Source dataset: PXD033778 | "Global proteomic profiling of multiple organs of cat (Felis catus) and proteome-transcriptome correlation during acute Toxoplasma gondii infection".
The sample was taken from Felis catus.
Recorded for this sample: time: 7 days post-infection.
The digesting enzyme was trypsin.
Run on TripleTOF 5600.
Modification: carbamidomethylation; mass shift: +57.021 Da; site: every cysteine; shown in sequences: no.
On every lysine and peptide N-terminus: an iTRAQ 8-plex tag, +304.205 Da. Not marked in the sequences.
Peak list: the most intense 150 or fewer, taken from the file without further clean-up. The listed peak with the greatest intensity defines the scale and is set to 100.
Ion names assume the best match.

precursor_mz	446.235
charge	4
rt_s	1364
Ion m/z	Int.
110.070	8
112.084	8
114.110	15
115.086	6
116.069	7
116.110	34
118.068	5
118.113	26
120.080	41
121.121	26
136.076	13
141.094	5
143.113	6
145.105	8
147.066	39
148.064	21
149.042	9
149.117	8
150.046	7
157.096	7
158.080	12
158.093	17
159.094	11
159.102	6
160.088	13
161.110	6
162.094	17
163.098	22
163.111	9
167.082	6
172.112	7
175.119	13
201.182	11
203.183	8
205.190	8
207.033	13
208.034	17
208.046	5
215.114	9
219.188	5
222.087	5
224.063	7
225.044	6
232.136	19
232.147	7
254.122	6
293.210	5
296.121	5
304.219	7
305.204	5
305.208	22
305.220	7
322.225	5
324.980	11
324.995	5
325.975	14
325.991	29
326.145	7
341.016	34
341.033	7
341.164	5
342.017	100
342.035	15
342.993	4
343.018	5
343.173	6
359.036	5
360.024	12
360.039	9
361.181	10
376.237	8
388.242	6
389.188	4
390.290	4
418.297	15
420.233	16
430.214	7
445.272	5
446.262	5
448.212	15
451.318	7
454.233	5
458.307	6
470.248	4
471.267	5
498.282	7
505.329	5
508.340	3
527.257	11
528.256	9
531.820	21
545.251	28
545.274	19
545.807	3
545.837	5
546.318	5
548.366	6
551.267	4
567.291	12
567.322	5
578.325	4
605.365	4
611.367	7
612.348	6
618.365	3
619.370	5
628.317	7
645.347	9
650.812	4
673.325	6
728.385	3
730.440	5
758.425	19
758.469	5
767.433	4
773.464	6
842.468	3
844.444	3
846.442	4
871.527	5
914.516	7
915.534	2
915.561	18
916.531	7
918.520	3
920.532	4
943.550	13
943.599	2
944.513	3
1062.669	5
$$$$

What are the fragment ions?
114.110 reporter
116.110 reporter
118.113 reporter
121.121 reporter
158.093 y1-17
175.119 y1
215.114 y2-17
232.136 y2
343.173 y3-18
361.181 y3
388.242 b4^2+
418.297 b1
448.212 y4
505.329 b2
527.257 y5-18
545.274 y5
619.370 b3
915.561 a6
943.550 b6

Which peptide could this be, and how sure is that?
#1 LSNRPAFM(+15.99)PSEGR: 99%

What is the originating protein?
Actinin alpha 4 (ACTN4, A0ABI8AA22), residues 479 to 491 (not unique: other genes encoding it, 1).